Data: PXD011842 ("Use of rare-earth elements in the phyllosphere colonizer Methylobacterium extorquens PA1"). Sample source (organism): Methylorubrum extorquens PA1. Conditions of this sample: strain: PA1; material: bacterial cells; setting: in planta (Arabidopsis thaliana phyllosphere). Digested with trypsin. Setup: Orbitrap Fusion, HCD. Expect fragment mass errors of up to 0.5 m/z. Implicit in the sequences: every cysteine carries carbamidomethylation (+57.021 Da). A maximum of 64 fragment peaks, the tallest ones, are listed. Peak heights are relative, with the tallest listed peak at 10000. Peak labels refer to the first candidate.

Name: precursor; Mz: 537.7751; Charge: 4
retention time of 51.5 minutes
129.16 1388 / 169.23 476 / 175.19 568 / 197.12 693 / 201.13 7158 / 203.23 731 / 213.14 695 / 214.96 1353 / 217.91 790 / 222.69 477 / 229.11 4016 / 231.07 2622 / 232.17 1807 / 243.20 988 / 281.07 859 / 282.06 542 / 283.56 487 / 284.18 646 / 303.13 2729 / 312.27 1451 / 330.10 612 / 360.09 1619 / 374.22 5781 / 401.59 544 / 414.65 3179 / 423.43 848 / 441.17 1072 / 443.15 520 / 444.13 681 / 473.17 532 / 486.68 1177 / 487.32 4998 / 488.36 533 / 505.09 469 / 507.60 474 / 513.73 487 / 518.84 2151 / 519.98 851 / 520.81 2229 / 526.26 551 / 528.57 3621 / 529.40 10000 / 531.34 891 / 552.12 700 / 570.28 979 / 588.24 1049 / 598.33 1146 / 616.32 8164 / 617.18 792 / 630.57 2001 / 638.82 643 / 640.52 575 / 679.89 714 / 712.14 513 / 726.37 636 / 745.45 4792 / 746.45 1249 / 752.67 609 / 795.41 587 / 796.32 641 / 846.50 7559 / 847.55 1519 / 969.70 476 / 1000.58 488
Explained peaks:
175.19,y1
229.11,b5^2
232.17,y2
303.13,y3
374.22,y4
598.33,y6-H2O
616.32,y6
617.18,y6 13C
640.52,b14^2
846.50,y17^2
Best hit: DAAQAAGRPQNAAGRPQNAAGR
Probability correct: 0.95
Precursor error: +0.9 ppm | Backbone bonds with an ion: 7 of 21 | Protein match: Transcriptional regulator (KEC54_22825, A0A1P8QPI1) | Residues: 106-127 | Taxon: Methylorubrum extorquens